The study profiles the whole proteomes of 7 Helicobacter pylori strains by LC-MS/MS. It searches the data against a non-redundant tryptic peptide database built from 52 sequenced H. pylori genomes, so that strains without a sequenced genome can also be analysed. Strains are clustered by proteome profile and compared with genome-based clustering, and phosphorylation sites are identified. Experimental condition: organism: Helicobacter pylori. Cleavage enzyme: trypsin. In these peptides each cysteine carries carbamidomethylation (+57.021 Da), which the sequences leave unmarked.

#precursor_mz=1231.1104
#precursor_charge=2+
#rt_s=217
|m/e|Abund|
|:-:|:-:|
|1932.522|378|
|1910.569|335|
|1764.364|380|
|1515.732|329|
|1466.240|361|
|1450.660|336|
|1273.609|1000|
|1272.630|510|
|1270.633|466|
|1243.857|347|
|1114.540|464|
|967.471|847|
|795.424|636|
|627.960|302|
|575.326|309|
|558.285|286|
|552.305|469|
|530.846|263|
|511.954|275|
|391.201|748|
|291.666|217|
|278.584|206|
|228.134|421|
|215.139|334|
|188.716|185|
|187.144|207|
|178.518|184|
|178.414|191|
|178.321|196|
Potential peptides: {"NLYLAAETEALSAFGDGSVYLEK": "90%"}
Elemental formula: C111H169N25O38 | Calculated monoisotopic mass: 2460.2060 Da
Ions assigned:
* 552.305 = y4
* 795.424 = y7
* 967.471 = y9
* 1114.540 = y10
* 1272.630 = y12
* 228.134 = b2
* 391.201 = b3
* 575.326 = b5
* 558.285 = b5-NH3